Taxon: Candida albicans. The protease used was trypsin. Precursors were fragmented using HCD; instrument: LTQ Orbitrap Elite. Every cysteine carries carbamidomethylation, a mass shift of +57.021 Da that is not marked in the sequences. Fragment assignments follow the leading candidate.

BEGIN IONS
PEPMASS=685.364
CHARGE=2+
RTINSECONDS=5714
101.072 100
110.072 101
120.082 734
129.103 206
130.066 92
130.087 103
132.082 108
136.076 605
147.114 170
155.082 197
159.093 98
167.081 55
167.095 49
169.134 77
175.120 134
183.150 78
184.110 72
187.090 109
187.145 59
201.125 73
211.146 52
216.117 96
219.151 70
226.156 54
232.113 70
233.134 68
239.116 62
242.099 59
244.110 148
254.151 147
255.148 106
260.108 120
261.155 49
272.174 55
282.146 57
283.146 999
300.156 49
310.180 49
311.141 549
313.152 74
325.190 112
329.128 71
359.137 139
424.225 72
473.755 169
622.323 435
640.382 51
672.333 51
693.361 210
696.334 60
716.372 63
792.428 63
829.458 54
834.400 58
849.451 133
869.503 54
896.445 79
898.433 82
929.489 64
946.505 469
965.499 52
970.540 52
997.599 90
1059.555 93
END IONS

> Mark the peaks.
147.114 = y1 +K | 310.180 = y2 +Y | 622.323 = y5 +PTN | 693.361 = y6 +A | 792.428 = y7 +V | 849.451 = y8 +G | 473.755 = y9++ +P | 311.141 = b2 +FY | 424.225 = b3 +L | 946.505 = b9 | 129.103 = y1-H2O | 130.087 = y1-NH3 | 283.146 = a2 | 155.082 = int PG | 183.150 = int LP-CO | 211.146 = int LP | 254.151 = int PGV | 313.152 = int PTN | 325.190 = int PGVA | 120.082 = imm(F) | 136.076 = imm(Y)

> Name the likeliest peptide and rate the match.
FYLPGVAPTNYK
Confidence: 0.99

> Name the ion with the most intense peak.
m/z 283.146 is labelled a2, which refers to the first 2 residues (FY), charge 1+, minus CO.

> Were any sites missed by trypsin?
None.